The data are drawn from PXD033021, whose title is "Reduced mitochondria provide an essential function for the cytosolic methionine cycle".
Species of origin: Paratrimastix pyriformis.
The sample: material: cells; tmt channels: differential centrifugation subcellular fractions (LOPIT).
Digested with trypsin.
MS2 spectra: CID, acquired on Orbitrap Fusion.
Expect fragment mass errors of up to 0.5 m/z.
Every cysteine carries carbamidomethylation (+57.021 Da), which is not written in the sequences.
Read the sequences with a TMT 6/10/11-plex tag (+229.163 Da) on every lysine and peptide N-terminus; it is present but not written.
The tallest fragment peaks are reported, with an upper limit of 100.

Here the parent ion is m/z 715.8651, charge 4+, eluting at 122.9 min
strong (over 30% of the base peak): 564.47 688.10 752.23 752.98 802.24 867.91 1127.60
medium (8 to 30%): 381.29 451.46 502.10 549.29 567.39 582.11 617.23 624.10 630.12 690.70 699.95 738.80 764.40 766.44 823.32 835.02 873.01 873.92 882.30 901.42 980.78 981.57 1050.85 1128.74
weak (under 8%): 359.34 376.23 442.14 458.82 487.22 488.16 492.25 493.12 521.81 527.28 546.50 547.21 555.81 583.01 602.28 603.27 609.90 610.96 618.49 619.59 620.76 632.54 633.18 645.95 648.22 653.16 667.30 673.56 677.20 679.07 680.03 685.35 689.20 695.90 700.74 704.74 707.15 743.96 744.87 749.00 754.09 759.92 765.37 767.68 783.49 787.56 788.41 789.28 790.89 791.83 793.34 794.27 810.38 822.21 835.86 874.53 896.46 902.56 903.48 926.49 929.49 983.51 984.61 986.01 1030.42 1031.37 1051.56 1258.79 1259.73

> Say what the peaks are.
359.34 [y3], 381.29 [b4^2], 451.46 [y7^2], 549.29 [b2], 564.47 [y9^2], 567.39 [b7^2], 617.23 [y5], 624.10 [b8^2 or y15-H2O^3], 630.12 [y10^2 or y15^3], 688.10 [b9^2], 699.95 [b15^3], 752.23 [b10^2], 764.40 [y6], 765.37 [y6 13C], 802.24 [b11^2], 835.02 [b18^3], 867.91 [b12^2], 901.42 [y7], 902.56 [y7 13C], 980.78 [b14^2], 1030.42 [y8], 1050.85 [y17^2], 1127.60 [y9], 1128.74 [y9 13C]

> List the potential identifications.
YRPDVICLQEVMPEHFEELAR [99%]

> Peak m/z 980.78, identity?
Ion: b14^2. m/z: 980.78. Corresponds to the first 14 residues (YRPDVICLQEVMPE), charge 2+.

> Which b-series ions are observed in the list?
b2, b4, b7, b9, b10, b11, b12, b14, b15 and b18.

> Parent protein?
NAD-dependent epimerase/dehydratase family protein (PAPYR_2414, A0ABQ8USP5), residues 6257 to 6277.

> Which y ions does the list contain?
y3, y5, y6, y7, y8, y9 and y17.